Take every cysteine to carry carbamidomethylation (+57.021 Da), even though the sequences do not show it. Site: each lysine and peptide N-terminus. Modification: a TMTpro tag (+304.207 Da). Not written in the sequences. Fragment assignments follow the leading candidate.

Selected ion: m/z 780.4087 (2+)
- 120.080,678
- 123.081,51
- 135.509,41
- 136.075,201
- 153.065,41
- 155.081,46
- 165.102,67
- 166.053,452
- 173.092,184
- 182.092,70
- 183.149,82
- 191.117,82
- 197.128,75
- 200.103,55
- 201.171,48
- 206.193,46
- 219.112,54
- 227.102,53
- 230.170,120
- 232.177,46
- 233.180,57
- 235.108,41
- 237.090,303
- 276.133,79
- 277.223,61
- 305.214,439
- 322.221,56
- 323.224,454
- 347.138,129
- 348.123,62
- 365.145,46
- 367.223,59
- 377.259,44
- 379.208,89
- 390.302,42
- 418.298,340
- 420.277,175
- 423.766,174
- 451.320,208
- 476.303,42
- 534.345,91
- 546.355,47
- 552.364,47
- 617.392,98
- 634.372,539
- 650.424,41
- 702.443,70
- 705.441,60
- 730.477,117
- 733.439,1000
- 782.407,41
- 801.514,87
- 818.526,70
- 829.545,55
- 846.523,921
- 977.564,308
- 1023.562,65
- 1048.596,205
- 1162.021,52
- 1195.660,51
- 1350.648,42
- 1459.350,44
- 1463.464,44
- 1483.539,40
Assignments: 166.05 = y1 +M(+15.99), 237.09 = y2 +A, 365.15 = y3 +Q, 418.30 = b1 +I, 634.37 = b3 +TD, 733.44 = b4 +V, 846.52 = b5 +I, 977.56 = b6 +M, 1048.60 = b7 +A, 1195.66 = b8 +F, 173.09 = y2-CH4SO, 347.14 = y3-H2O, 348.12 = y3-NH3, 390.30 = a1, 705.44 = a4, 818.53 = a5, 191.12 = internal-AF-CO, 200.10 = internal-QA, 219.11 = internal-AF, 276.13 = internal-FQ, 120.08 = imm. F, 305.21 = intact tag
Candidates, best first:
- ITDVIMAFQAM(+15.99): 99%
Modified residues: oxidation on M11 | Formula: C63[13C]7H115N13[15N]2O20S2 | Calculated mass: 1558.8060 Da | Precursor error: -2.0 ppm | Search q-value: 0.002 | Measured neutral mass: 1558.803 Da

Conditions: The sample was prepared from Homo sapiens. Cleavage enzyme: trypsin. Mass spectrometer Orbitrap Exploris 480, fragmentation HCD.